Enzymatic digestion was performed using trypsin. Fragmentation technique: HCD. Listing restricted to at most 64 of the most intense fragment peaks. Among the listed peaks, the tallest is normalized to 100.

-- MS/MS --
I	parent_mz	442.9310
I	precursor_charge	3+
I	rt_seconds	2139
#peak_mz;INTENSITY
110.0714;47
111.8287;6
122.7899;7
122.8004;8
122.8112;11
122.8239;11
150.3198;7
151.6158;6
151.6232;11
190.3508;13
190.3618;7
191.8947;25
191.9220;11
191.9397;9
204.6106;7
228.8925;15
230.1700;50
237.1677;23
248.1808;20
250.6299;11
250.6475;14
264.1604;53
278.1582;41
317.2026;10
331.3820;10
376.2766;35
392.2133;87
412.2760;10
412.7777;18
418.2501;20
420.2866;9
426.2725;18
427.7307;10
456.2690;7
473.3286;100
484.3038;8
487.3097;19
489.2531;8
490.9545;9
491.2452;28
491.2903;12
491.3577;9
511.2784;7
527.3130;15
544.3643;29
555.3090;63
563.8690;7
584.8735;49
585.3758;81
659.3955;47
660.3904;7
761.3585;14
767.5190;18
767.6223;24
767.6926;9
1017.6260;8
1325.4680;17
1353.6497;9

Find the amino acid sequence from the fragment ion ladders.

The precursor ion (m/z 442.9310, charge 3+) has a neutral mass of 1325.771 Da.

The y ions, taken from the C-terminus, build up from water plus a proton (19.018):
y1 376.2766: +357.2588 = K(+229.16)
y2 473.3286: +97.0520 = P
y3 544.3643: +71.0357 = A
y4 659.3955: +115.0312 = D
Taking the last y ion from MH+ leaves 667.38 = a stretch that the mass alone does not identify

With a proton (1.007) as the starting point, the b ladder from the N-terminus reads:
b1 317.2026: +316.1953 = S with the terminal +229.16
b2 418.2501: +101.0475 = T
b3 555.3090: +137.0589 = H

Between the cleavages of b 555.3090 and y 659.3955, by the precursor mass: 113.08 = L/I

Peptide match [TMT6plex]-STHIDAPK[TMT6plex]; calc. mass 1325.771 Da. These steps cannot tell L from I.

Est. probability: 0.99
Peak annotations: 376.2766 -> y1, 473.3286 -> y2, 237.1677 -> y2++, 544.3643 -> y3, 659.3955 -> y4, 317.2026 -> b1, 418.2501 -> b2, 555.3090 -> b3, 278.1582 -> b3++, 392.2133 -> b5++, 427.7307 -> b6++, 527.3130 -> a3, 110.0714 -> Imm-H, 230.1700 -> intact tag